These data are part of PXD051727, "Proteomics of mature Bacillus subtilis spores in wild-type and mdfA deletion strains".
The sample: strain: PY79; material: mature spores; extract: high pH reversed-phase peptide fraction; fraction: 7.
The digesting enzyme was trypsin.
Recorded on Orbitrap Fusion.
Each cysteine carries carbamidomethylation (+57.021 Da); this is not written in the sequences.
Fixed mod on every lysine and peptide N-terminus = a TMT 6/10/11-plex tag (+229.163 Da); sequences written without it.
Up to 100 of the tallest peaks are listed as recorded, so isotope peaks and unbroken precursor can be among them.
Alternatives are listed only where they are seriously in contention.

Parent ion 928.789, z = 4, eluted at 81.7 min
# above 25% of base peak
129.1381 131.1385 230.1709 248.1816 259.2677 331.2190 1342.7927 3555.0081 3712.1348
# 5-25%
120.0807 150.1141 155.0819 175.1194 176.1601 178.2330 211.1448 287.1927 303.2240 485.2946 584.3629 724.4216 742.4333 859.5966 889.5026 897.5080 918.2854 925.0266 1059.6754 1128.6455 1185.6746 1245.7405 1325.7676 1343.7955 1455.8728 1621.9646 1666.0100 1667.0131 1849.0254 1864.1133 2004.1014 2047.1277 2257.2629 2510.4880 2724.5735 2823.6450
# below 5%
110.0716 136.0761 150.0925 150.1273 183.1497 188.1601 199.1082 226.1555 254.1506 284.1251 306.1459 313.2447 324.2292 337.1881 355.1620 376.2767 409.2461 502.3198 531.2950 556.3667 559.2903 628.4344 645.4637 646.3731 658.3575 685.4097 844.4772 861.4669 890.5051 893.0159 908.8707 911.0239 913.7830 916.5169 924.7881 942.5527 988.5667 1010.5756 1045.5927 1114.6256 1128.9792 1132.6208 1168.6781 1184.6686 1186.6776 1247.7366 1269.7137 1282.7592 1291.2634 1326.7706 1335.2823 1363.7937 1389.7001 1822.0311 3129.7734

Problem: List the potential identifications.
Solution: TPGVTGFVGSAGSGSKPTPLLPGEAETILKR (99%)

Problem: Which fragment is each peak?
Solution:
mz,ion
120.0807,immonium F
129.1381,reporter
131.1385,reporter
155.0819,int. PG
175.1194,y1
183.1497,int. PL-CO
199.1082,int. PT
211.1448,int. PL
230.1709,cleaved tag
254.1506,int. PGV
284.1251,int. PGE
303.2240,a1
306.1459,int. TGF
324.2292,int. PLL
331.2190,b1
355.1620,int. PGEA
409.2461,int. PTPL
485.2946,b3
502.3198,int. GSK
556.3667,a4
559.2903,int. PGVTGF
584.3629,b4
628.4344,y3-NH3
645.4637,y3
685.4097,b5
724.4216,b6-H2O
742.4333,b6
859.5966,y5
889.5026,b7
890.5051,b7 isotope
908.8707,y23+++
925.0266,b16++
988.5667,b8
1045.5927,b9
1059.6754,y7
1132.6208,b10
1185.6746,b21++
1245.7405,y9
1325.7676,y10-NH3
1326.7706,y10-NH3 isotope
1342.7927,y10
1343.7955,y10 isotope
1455.8728,y11
1666.0100,y13
1667.0131,y13 isotope
1849.0254,b16
1864.1133,y15
2047.1277,b18
2257.2629,b20
2724.5735,y23
2823.6450,y24
3712.1348,parent

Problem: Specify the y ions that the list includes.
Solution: y1, y3, y5, y7, y9, y10, y11, y13, y15, y23 and y24.

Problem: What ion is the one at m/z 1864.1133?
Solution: The annotation at m/z 1864.1133 is y15, which stands for the last 15 residues (PTPLLPGEAETILKR), charge 1+.

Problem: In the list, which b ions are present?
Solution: b1, b3, b4, b5, b6, b7, b8, b9, b10, b16, b18, b20 and b21.

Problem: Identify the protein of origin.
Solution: Transcription termination/antitermination protein NusG (nusG, Q06795), residues 82 to 112.